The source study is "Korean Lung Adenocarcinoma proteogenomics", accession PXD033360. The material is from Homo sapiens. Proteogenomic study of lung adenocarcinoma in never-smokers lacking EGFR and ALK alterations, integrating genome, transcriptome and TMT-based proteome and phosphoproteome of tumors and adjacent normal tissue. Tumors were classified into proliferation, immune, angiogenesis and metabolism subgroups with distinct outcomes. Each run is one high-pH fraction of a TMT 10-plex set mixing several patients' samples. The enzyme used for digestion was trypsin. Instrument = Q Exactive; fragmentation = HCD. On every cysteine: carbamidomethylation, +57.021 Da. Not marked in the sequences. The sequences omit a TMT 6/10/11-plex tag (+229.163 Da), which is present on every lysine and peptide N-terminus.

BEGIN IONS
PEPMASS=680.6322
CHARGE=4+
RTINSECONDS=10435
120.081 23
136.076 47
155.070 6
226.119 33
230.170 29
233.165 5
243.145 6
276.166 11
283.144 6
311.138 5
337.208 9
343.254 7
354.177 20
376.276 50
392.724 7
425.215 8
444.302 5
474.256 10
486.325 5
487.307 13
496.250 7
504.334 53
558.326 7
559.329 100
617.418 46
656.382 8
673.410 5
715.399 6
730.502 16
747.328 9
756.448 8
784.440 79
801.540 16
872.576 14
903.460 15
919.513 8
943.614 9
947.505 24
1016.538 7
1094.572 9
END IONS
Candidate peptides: {"ITDPQYFLDTPQQAAAILQK": 0.99}
Elemental formula: C119[13C]8H201N27[15N]2O36
Explained intensity: 86%
Cleavages seen: 14 of 19
Source protein: Putative hydroxypyruvate isomerase (HYI, Q5T013)
Protein's organism: Homo sapiens
Neutral mass: 2718.500 Da
Peak assignments: immonium F at 120.081 | immonium Y at 136.076 | internal PQ at 226.119 | cleaved tag at 230.170 | internal YF-CO at 283.144 | internal YF at 311.138 | b1 at 343.254 | internal PQQ at 354.177 | y1 at 376.276 | internal PQQA at 425.215 | b2 at 444.302 | y2-H2O at 486.325 | y2-NH3 at 487.307 | internal PQQAA at 496.250 | y2 at 504.334 | b3 at 559.329 | y3 at 617.418 | b4 at 656.382 | y4 at 730.502 | a5 at 756.448 | b5 at 784.440 | y5 at 801.540 | y6 at 872.576 | a6 at 919.513 | y7 at 943.614 | b6 at 947.505 | b7 at 1094.572